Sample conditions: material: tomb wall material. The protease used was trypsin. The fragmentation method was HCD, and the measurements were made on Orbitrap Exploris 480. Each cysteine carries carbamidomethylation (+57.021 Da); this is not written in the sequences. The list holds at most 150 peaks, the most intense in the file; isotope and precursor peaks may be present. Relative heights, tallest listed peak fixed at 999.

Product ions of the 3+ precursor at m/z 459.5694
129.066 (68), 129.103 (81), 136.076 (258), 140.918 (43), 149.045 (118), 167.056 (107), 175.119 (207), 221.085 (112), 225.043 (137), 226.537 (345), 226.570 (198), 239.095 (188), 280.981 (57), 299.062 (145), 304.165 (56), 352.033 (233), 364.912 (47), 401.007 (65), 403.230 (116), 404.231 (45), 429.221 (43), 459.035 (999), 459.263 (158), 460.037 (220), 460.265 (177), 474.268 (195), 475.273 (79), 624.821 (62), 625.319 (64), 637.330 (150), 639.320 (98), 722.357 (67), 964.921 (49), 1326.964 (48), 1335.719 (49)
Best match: GAGRPEATYAVER, 99%
Modifications: none
Chemical formula: C58H93N19O20
Calculated mass: 1375.6844 Da
Intensity explained: 29%
Bond coverage: 7 of 12
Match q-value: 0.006
Fragment matches:
175.119 → y1
304.165 → y2
403.230 → y3
474.268 → y4
637.330 → y5
624.821 → y11 2+
129.066 → b2
639.320 → b7
722.357 → b8-H2O
136.076 → Imm-Y
404.231 → y3 13C
475.273 → y4 13C
625.319 → y11 2+ 13C